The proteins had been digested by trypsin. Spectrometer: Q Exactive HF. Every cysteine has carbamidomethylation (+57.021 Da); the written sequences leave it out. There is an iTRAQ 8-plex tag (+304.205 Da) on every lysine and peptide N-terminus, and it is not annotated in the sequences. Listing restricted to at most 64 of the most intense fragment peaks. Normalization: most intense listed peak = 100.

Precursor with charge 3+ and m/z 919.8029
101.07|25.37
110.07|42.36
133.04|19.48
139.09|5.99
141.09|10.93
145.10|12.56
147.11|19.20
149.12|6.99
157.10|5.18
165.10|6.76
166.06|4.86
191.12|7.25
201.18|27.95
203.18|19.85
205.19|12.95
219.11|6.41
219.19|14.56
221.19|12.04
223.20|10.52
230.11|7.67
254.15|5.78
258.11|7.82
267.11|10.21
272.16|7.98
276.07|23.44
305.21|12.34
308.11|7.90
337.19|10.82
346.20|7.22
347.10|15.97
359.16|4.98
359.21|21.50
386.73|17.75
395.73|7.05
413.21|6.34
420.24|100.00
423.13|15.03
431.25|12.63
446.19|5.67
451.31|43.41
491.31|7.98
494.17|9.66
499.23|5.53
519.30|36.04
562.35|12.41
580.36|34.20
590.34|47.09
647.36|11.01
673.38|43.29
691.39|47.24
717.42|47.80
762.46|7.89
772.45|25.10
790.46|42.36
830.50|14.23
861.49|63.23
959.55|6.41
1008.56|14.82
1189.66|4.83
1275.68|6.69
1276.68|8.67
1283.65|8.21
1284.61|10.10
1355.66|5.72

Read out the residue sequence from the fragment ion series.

Since the precursor at m/z 919.8029 has charge 3+, its neutral mass is 2756.387 Da.

y series, C-terminal end first, starting from the mass of water plus a proton (19.018):
y1 451.31: +432.29 = K(+304.21)
y2 580.36: +129.05 = E
y3 717.42: +137.06 = H
y4 830.50: +113.08 = L/I
y5 959.55: +129.05 = E
y? 1275.68: +316.13 = a gap, perhaps C(+57.02) + R
Step from the final y ion to the whole peptide (MH+): 1481.71 = residues not identified by this step

b-ion ladder, read starting at the N-terminus, from a single proton (1.007):
b1 420.24: +419.23 = D with the terminal +304.21
b2 519.30: +99.06 = V
b3 590.34: +71.04 = A
b4 691.39: +101.05 = T
b5 790.46: +99.07 = V
b6 861.49: +71.03 = A
b7 1008.56: +147.07 = F

From b 1008.56, y 1275.68 and the neutral mass: 474.16 = residues not identified by this step

Combined: DVATVAF[474.16][316.13]ELHEK. These steps give only the mass of each gap. Read L as L or I.

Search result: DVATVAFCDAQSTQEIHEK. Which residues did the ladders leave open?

474.16: C(+57.02)DAQ, 474.153 by calculation
316.13: STQ, 316.138 by calculation
The whole peptide comes to 2756.390 Da, against 2756.387 measured.

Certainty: 0.99
Fragment assignments: immonium Q 101.07, immonium H 110.07, immonium C(cam) 133.04, internal-AF-CO 191.12, internal-AF 219.11, internal-TQ 230.11, internal-VAT-H2O 254.15, internal-QE 258.11, internal-HE 267.11, internal-VAT 272.16, internal-CD 276.07, internal-FC 308.11, internal-CDA 347.10, internal-TQE 359.16, y3^2 359.21, b1 420.24, internal-FCD 423.13, y1 451.31, a2 491.31, internal-AFCD 494.17, b2 519.30, a3 562.35, y2 580.36, b3 590.34, b4-H2O 673.38, b4 691.39, y3 717.42, a5 762.46, b5-H2O 772.45, b5 790.46, y4 830.50, b6 861.49, y5 959.55, b7 1008.56, y8 1275.68, y8 M+1 1276.68